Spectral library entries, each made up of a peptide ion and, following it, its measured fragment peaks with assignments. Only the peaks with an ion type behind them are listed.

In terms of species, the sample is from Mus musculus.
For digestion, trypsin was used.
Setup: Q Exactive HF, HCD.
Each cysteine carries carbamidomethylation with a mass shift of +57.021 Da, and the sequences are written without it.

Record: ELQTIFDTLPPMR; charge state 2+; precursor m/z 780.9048
120.0804 100 Imm-F
175.1182 31 y1
215.1379 33 a2
225.1221 12 b2-H2O
243.1324 15 b2
353.1802 18 b3-H2O
371.1904 12 b3
454.2278 26 b4-H2O
472.2372 9 b4
483.2379 12 y4-NH3
500.2624 71 y4
567.3134 6 b5-H2O
613.3486 7 y5
714.3945 25 y6
829.4215 25 y7
976.4894 88 y8
1089.5762 22 y9
1190.6215 29 y10
Confidence: firm

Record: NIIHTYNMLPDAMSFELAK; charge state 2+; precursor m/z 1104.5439
120.0804 34 Imm-F
129.1017 51 y1-H2O
130.0858 22 y1-NH3
136.0751 13 Imm-Y
147.1123 55 y1
200.1383 100 a2
213.0859 18 PD internal
218.1487 50 y2
223.1540 11 IH-CO internal
228.1329 97 b2
235.1061 12 SF internal
239.1124 33 HT internal
251.1486 25 IH internal
277.1161 11 FE internal
284.1225 37 PDA internal
331.2324 32 y3
341.2172 28 b3
352.1963 14 IHT internal
364.1486 10 SFE internal
397.2069 29 LPDA internal
450.2809 15 a4
460.2751 22 y4
478.2746 59 b4
502.1925 11 PDAMS internal
561.3127 17 b5-H2O
579.3225 39 b5
607.3433 18 y5
694.3745 29 y6
724.3762 15 b6-H2O
742.3862 10 b6
825.4153 13 y7
856.4277 28 b7
896.4528 25 y8
925.9307 19 y16-NH3^2
934.4352 13 y16^2
987.4669 45 b8
1072.5605 10 a9
1082.5420 10 b9-H2O
1096.0265 20 p-NH3^2
1100.5511 66 b9
1108.5300 100 y10
1221.6146 24 y11
1352.6534 12 y12
1466.7083 20 y13
1467.7047 25 y13 isotope
1629.7567 18 y14
1630.7609 31 y14 isotope
1730.8021 21 y15
1731.8081 38 y15 isotope
1867.8660 10 y16
1868.8689 21 y16 isotope
Confidence: firm

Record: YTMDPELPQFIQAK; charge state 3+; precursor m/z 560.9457
120.0804 100 Imm-F
129.1018 49 y1-H2O
130.0858 19 y1-NH3
136.0752 44 Imm-Y
147.1122 29 y1
198.1221 5 PQ-CO internal
199.1067 5 PE-CO internal
200.1018 10 QA internal
201.1223 14 y2-NH3
213.0861 4 DP internal
215.1378 12 EL-CO internal
218.1487 10 y2
225.1221 5 EL-H2O internal
226.1171 18 PQ internal
227.1013 25 PE internal
237.1220 12 a2
242.1483 9 IQ internal
243.1324 7 EL internal
247.1062 5 b2-H2O
265.1166 12 b2
313.1858 4 IQA internal
328.1964 4 y3-H2O
329.1800 5 y3-NH3
340.1852 10 PEL internal
342.1280 7 DPE internal
346.2063 8 y3
348.1210 4 TMD internal
373.1851 11 PQF internal
378.1493 4 b3-H2O
407.7246 6 y7-NH3^2
416.2383 25 y7^2
459.2909 9 y4
486.2688 5 LPQF internal
511.1837 13 b4
606.3592 21 y5
608.2360 4 b5
614.3259 4 PQFIQ internal
717.3913 7 y6-NH3
734.4173 11 y6
737.2786 13 b6
831.4694 33 y7
Confidence: firm